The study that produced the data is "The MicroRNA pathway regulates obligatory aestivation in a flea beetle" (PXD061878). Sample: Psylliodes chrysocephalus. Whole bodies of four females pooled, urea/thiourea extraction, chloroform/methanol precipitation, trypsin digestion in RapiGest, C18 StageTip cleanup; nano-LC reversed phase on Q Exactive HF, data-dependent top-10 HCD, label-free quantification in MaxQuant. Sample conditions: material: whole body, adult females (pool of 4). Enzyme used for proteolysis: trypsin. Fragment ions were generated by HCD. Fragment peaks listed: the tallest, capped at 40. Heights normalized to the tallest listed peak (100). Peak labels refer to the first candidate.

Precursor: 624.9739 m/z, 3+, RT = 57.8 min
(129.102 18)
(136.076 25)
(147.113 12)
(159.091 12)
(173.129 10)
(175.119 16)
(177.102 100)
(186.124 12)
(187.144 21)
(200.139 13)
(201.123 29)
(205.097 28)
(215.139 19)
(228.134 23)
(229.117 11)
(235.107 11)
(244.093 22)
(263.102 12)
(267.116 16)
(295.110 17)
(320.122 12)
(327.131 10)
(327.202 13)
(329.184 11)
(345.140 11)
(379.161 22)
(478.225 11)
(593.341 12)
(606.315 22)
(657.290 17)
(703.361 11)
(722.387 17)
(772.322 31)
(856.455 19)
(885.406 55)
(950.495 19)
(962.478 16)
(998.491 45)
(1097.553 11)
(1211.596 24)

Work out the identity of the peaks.
mz,ion
175.119,y1
177.102,a2
187.144,int TI-CO
200.139,int IN-CO
201.123,int LD-CO
205.097,b2
215.139,int TI
228.134,int IN
229.117,int LD
235.107,int FD-CO
244.093,int DQ
263.102,int FD
320.122,b3
327.131,int DQT-H2O
327.202,int INV
329.184,int TIN
345.140,int DQT
657.290,y5
772.322,y6
885.406,y7
998.491,y8
1097.553,y9
1211.596,y10

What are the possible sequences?
1. GFDQTINVILDESHER (prob. 0.99)

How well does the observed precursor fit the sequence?
The calculated value is m/z 624.9744, and the resulting error is -0.8 ppm.

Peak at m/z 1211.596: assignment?
The annotation at m/z 1211.596 is y10, which stands for the last 10 residues (NVILDESHER), charge 1+.

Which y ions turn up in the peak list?
y1, y5, y6, y7, y8, y9 and y10.